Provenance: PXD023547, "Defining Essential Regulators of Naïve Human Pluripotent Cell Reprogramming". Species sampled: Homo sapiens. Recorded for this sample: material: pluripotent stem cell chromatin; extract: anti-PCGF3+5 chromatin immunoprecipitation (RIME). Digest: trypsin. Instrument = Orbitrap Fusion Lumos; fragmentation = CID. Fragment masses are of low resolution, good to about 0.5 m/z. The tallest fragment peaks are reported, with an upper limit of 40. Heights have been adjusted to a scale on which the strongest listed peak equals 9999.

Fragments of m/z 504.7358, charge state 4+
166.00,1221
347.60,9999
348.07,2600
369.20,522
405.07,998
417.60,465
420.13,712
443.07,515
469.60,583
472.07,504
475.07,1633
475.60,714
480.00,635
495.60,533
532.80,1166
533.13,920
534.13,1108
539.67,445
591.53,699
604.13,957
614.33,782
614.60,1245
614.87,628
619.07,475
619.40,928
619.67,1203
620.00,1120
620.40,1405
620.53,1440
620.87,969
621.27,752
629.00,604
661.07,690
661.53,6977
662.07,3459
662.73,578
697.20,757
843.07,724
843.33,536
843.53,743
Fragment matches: y2 2+ +RR (166.00) | y5 2+ +AYE (347.60) | y6 2+ +D (405.07) | y8 2+ +EE (534.13) | y12 3+ (533.13) | b1 +[TMTpro]-D (420.13) | b6 2+ (539.67) | b7 2+ +E (604.13) | b8 2+ +D (661.53) | b11 2+ +AYE (843.53) | y11-H2O 3+ or b5 2+ (475.07)
Proposed peptides:
#1 [TMTpro]-DREEDEEDAYERR, confident
Chemical formula: C75[13C]7H127N23[15N]2O34
Calculated monoisotopic mass: 2014.9153 Da
Explained intensity: 49%
Source protein: RNA-binding protein 25 (RBM25, P49756)
Residues: 432-444
Species: Homo sapiens
Neutral mass: 2014.914 Da
Order not fixed by the main ion series: R2-D5, A9-E11